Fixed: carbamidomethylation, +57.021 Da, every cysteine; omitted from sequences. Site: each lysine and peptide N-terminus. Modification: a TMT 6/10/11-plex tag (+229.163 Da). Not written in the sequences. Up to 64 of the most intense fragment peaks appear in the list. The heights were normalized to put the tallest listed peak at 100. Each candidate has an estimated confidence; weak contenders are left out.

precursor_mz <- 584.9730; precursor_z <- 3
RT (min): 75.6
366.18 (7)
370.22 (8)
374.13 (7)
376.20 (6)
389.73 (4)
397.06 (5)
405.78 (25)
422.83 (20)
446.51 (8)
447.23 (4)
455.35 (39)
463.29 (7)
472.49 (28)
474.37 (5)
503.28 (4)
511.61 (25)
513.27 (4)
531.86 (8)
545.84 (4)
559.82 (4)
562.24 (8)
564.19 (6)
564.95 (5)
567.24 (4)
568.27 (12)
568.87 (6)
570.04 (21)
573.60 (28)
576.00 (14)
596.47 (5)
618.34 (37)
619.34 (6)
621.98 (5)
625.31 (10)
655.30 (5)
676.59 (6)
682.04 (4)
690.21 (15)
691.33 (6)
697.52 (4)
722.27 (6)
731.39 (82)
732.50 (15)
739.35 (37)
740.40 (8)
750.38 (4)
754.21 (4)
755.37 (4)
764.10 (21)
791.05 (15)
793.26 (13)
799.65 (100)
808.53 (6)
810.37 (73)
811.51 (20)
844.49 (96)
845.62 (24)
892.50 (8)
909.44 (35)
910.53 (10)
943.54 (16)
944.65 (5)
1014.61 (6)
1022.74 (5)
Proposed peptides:
* ICDLLVANNHFAH: firm
Modified residues: only the fixed ones; Molecular formula: C75[13C]4H122N21[15N]O21S; Precursor error: -0.5 ppm; Matched intensity: 76%; Backbone bonds with an ion: 11 of 12; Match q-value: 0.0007; Source protein: Inter-alpha-trypsin inhibitor heavy chain H1 (ITIH1, P19827); Organism: Homo sapiens; Neutral mass: 1751.897 Da; Peptide ends: one end was not made by the enzyme; Residues whose order the peaks leave open: I1-C2
Fragment assignments: [(370.22, "y6^2"), (374.13, "y3"), (405.78, "y7^2"), (422.83, "b5^2"), (455.35, "y8^2"), (472.49, "b6^2"), (503.28, "b2"), (511.61, "y9^2"), (568.27, "y10^2"), (618.34, "b3"), (619.34, "b3 13C"), (621.98, "b9^2"), (625.31, "y5"), (690.21, "b10^2"), (731.39, "b4"), (732.50, "b4 13C"), (739.35, "y6"), (740.40, "y6 13C"), (764.10, "b11^2"), (799.65, "b12^2"), (810.37, "y7"), (811.51, "y7 13C"), (844.49, "b5"), (845.62, "b5 13C"), (909.44, "y8"), (910.53, "y8 13C"), (943.54, "b6"), (944.65, "b6 13C"), (1014.61, "b7")]

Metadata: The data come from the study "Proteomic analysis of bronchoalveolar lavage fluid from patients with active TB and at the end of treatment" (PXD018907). The sample was obtained from Homo sapiens. Exploratory study of the host proteome in bronchoalveolar lavage fluid supernatant from tuberculosis patients, comparing active pretreatment TB cases with clinically cured patients at the end of standard 6-month therapy (one of whom later relapsed). All ten patient samples were multiplexed in a single TMT 10-plex set and fractionated into 10 fractions before LC-MS. Conditions of this sample: material: bronchoalveolar lavage fluid supernatant; mixed groups: active TB pretreatment and end of treatment in one TMT set; extract: albumin and IgG depleted, C18 StageTip fractionated peptides; fraction: fraction 7. Peptides were generated by digestion with trypsin. The instrument was Orbitrap Fusion Lumos, and the fragmentation method was CID. Fragment tolerance: 0.5 m/z.